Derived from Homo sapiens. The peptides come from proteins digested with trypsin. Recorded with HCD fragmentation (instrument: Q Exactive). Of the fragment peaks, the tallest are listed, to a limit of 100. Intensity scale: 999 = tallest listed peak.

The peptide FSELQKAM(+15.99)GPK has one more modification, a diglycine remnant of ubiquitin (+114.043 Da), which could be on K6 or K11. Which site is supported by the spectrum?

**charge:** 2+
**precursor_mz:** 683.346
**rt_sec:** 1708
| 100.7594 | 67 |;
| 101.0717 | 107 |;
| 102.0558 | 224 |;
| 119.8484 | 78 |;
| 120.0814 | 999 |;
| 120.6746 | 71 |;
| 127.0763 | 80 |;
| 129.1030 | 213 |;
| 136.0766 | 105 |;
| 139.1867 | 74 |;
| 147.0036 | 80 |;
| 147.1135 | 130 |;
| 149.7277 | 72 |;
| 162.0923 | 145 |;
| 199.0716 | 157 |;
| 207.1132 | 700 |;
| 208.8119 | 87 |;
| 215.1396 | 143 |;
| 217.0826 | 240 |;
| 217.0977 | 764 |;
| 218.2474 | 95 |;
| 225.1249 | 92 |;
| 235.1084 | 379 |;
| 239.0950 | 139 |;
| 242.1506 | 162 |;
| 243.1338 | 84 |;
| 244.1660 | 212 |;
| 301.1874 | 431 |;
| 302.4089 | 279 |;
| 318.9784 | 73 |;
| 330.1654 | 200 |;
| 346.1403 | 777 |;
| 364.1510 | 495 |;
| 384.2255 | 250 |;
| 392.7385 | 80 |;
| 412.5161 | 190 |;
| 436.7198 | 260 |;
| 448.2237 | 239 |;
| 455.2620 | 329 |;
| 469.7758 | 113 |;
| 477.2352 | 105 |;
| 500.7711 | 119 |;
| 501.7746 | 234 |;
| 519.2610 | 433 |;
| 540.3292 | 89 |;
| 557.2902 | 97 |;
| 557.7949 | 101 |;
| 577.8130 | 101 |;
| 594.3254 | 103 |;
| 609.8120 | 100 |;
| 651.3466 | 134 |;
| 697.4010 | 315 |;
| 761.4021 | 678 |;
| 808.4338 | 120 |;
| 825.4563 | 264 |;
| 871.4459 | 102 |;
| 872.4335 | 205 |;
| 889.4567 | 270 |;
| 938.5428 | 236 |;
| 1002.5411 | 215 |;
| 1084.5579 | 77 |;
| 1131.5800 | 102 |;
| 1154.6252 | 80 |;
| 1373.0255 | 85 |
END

K6 is the site: FSELQK(+114.04)AM(+15.99)GPK. ion(s): y3 at 301.1874, y4 at 448.2237 and y5 at 519.2610 | fits: K6 | does not fit: K11.

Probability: 99%
Peak identities: 147.11 [y1], 244.17 [y2], 301.19 [y3], 448.22 [y4], 519.26 [y5], 761.40 [y6], 889.46 [y7], 1002.54 [y8], 501.77 [y8 2+], 1131.58 [y9], 609.81 [y10 2+], 235.11 [b2], 364.15 [b3], 477.24 [b4], 129.10 [y1-H2O], 384.23 [y4-CH4SO], 455.26 [y5-CH4SO], 697.40 [y6-CH4SO], 825.46 [y7-CH4SO], 872.43 [y7-NH3], 436.72 [y7-NH3 2+], 938.54 [y8-CH4SO], 469.78 [y8-CH4SO 2+], 557.29 [y9-H2O 2+], 1154.63 [y10-CH4SO], 577.81 [y10-CH4SO 2+], 217.10 [b2-H2O], 346.14 [b3-H2O], 207.11 [a2], 651.35 [precursor-CH4SO 2+], 199.07 [SE-H2O internal], 215.14 [EL-CO internal], 217.08 [SE internal], 225.12 [EL-H2O internal], 242.15 [LQ internal], 243.13 [EL internal], 330.17 [SEL internal], 101.07 [Q immonium], 102.06 [E immonium], 120.08 [F immonium], 557.79 [y9-H2O 2+ isotope]